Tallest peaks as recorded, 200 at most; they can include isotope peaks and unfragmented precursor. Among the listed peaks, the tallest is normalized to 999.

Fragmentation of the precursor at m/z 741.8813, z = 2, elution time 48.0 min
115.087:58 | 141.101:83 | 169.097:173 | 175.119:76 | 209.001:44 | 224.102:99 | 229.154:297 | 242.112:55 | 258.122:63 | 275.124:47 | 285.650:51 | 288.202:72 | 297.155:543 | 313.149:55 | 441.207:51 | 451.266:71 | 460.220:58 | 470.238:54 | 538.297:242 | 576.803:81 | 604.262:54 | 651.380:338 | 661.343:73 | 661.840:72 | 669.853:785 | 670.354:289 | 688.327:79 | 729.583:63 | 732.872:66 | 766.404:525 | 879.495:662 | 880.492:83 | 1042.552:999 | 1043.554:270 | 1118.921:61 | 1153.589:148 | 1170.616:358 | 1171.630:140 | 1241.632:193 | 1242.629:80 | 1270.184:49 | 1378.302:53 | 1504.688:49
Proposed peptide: GSPAQYLDISYIR
Probability correct: 0.99
PTMs: none
Elemental formula: C67H103N17O21
Explained intensity: 87%
Measured neutral mass: 1481.748 Da
Annotated peaks: y1 = 175.119; y2 = 288.202; y3 = 451.266; y4 = 538.297; y5 = 651.380; y6 = 766.404; y7 = 879.495; y8 = 1042.552; y9 = 1170.616; y10 = 1241.632; y11++ = 669.853; b3 = 242.112; b4 = 313.149; b5 = 441.207; b6 = 604.262; y9-NH3 = 1153.589; y9-H2O++ = 576.803; y11-NH3++ = 661.343; b3-H2O = 224.102; p-H2O++ = 732.872; int. PA-CO = 141.101; int. PA = 169.097; int. PAQ = 297.155; int. PAQY = 460.220; int. PAQYLD = 688.327; y11-NH3++ M+1 = 661.840; y11++ M+1 = 670.354; y7 M+1 = 880.492; y8 M+1 = 1043.554; y10 M+1 = 1242.629

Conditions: Sample conditions: organism: Tityus metuendus; material: crude soluble venom; extract: multi-enzymatic limited digestion (trypsin, Glu-C, chymotrypsin); method: nanoLC-MS/MS, Q Exactive Plus, positive mode, DDA Top12. Peptide fragmentation: HCD.